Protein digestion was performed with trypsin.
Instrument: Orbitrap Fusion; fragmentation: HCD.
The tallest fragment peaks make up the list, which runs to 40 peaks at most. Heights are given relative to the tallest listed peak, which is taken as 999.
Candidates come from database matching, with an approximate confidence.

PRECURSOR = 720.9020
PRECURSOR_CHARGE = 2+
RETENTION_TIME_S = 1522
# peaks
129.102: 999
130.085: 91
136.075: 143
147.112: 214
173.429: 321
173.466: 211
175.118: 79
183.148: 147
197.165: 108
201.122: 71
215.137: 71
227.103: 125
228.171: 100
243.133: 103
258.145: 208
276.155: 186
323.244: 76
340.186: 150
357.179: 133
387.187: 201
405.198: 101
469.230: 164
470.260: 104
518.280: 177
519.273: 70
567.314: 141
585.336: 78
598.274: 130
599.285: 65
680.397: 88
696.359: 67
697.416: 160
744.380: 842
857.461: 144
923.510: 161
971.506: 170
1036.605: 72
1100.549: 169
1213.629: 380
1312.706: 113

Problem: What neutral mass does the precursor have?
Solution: Using (m/z − 1.00728) × 2, the mass is 1439.789 Da.

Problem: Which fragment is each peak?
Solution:
- 147.112: y1
- 276.155: y2
- 405.198: y3
- 518.280: y4
- 744.380: y6
- 857.461: y7
- 971.506: y8
- 1100.549: y9
- 1213.629: y10
- 1312.706: y11
- 228.171: b2
- 697.416: b6
- 923.510: b8
- 1036.605: b9
- 129.102: y1-H2O
- 130.085: y1-NH3
- 258.145: y2-H2O
- 387.187: y3-H2O
- 323.244: b3-H2O
- 567.314: b5-NH3
- 680.397: b6-NH3
- 215.137: int LE-CO
- 227.103: int PE
- 243.133: int LE
- 340.186: int LPE
- 357.179: int LEN
- 469.230: int PEIE
- 470.260: int LENL
- 598.274: int PEIEE

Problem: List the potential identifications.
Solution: KVLENLPEIEEK, 99%